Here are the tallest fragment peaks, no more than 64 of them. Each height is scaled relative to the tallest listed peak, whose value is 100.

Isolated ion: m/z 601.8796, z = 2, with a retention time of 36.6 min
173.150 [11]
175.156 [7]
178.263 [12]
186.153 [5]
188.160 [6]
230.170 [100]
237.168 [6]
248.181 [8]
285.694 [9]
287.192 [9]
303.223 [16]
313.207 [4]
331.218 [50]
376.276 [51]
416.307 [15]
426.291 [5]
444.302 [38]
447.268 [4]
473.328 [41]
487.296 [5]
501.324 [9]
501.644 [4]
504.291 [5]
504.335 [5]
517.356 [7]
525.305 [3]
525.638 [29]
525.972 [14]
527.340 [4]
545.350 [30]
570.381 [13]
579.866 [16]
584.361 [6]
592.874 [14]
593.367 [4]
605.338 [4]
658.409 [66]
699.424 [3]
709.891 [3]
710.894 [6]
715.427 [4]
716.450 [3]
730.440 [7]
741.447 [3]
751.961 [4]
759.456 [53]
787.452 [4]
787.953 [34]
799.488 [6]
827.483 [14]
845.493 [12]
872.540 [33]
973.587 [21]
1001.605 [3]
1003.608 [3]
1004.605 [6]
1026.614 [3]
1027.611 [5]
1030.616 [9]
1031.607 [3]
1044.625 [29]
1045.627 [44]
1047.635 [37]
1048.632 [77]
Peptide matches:
- [+229.1629]-TLTGPQK[+229.1629]	0.99
Modifications: a TMT 6/10/11-plex tag on the N-terminus and a TMT 6/10/11-plex tag on K7 | Molecular formula: C48[13C]8H97N11[15N]2O15 | Theoretical neutral mass: 1201.7436 Da | Matched intensity: 49%
Ions assigned: tag ion = 230.170, a1 = 303.223, b1 = 331.218, y1 = 376.276, a2 = 416.307, b2-H2O = 426.291, b2 = 444.302, y2 = 504.335, a3 = 517.356, b3-H2O = 527.340, b3 = 545.350, b4-H2O = 584.361, precursor-H2O^2 = 592.874, precursor-NH3^2 = 593.367, y4 = 658.409, b5 = 699.424, y5-H2O = 741.447, y5 = 759.456, a6 = 799.488, b6 = 827.483, y6 = 872.540

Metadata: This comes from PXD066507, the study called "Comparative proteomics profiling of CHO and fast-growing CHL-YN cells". The sample was sourced from Cricetulus griseus. Enzymatic digestion was performed using trypsin. Tandem mass spectra were obtained on Orbitrap Fusion Lumos by means of HCD fragmentation.